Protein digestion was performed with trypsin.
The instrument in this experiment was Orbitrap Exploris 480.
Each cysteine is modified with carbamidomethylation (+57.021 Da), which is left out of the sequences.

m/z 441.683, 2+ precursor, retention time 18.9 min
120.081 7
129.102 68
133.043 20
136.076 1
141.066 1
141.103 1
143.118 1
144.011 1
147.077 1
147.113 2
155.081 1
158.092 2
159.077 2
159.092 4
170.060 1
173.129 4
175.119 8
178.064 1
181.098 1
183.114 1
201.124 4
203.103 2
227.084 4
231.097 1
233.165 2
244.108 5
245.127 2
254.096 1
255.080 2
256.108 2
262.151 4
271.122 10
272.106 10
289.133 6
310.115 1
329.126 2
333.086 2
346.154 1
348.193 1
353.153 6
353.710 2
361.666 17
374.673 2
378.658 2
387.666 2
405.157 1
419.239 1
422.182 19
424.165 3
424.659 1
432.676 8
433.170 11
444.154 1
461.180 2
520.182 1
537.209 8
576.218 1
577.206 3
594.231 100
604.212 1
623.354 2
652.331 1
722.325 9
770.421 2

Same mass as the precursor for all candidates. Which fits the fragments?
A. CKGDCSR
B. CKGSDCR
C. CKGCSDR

Chosen: A (CKGDCSR).

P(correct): 99%
Ions assigned: 175.119 -> y(1), 262.151 -> y(2), 422.182 -> y(3), 537.209 -> y(4), 594.231 -> y(5), 722.325 -> y(6), 361.666 -> y(6)^2, 289.133 -> b(2), 346.154 -> b(3), 461.180 -> b(4), 231.097 -> b(4)^2, 158.092 -> y(1)-NH3, 245.127 -> y(2)-NH3, 405.157 -> y(3)-NH3, 520.182 -> y(4)-NH3, 576.218 -> y(5)-H2O, 577.206 -> y(5)-NH3, 353.153 -> y(6)-NH3^2, 271.122 -> b(2)-H2O, 272.106 -> b(2)-NH3, 329.126 -> b(3)-NH3, 444.154 -> b(4)-NH3, 133.043 -> a(1), 432.676 -> prec-H2O^2, 433.170 -> prec-NH3^2, 333.086 -> internal-GDC